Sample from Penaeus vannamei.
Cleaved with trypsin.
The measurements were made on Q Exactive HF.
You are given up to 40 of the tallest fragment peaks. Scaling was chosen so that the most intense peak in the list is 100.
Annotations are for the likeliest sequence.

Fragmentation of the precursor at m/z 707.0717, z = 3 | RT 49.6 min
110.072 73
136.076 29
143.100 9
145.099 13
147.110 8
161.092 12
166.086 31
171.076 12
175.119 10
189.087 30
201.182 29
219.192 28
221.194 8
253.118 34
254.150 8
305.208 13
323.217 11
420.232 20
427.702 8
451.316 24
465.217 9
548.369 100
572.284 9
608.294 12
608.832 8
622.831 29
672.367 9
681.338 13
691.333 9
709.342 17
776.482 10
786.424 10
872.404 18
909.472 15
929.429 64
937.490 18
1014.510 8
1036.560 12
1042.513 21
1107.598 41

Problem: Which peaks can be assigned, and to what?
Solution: Imm-H 110.072, y1 451.316, y2 548.369, b9²⁺ 622.831, b10²⁺ 672.367, y4 776.482, b12²⁺ 786.424, b6 937.490, b7 1036.560, b8 1107.598

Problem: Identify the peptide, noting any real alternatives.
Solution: (+304.21)-FEGIEGVAHVIDPK(+304.21), 99%

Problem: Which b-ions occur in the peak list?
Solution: b6, b7, b8, b9, b10 and b12.

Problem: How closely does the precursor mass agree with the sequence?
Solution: Calculated m/z 707.0718 implies an error of -0.1 ppm.

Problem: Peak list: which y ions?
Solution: y1, y2 and y4.